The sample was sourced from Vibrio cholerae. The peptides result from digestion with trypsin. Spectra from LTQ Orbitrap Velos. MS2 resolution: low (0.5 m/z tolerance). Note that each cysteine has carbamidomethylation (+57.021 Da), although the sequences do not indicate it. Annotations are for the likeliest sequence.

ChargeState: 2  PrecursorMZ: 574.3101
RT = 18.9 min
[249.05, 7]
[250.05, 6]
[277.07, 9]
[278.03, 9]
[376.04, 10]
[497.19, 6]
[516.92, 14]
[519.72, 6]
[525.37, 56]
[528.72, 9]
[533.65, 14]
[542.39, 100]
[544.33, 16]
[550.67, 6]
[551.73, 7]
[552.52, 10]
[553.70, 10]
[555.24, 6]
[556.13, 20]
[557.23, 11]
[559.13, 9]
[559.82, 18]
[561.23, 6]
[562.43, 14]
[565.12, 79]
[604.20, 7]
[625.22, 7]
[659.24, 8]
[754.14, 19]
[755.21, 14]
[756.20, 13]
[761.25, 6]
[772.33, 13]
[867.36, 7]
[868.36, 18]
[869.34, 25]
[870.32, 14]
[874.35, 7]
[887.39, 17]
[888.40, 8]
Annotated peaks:
| m/z | ion |
|---|---|
| 544.33 | y5+ |
| 659.24 | y6+ |
| 772.33 | y7+ |
| 887.39 | y8+ |
| 376.04 | b3+ |
| 604.20 | b5+ |
| 869.34 | y8-H2O+ |
| 565.12 | precursor-H2O++ |
| 870.32 | y8-H2O+ 13C |
| 888.40 | y8+ 13C |
Match: M(ox)IDLDLAGKR 90%
Modifications: oxidation on M1; Calculated mass: 1146.6067 Da; Precursor mass error: -0.9 ppm; Share of listed intensity explained: 31%; Backbone bonds with an ion: 4 of 9; Source protein: Phosphoglycerate kinase (pgk, P0C6Q3); Residues: 6-15; Protein's organism: Vibrio cholerae; Order taken from the database: M1-I2, L6-R10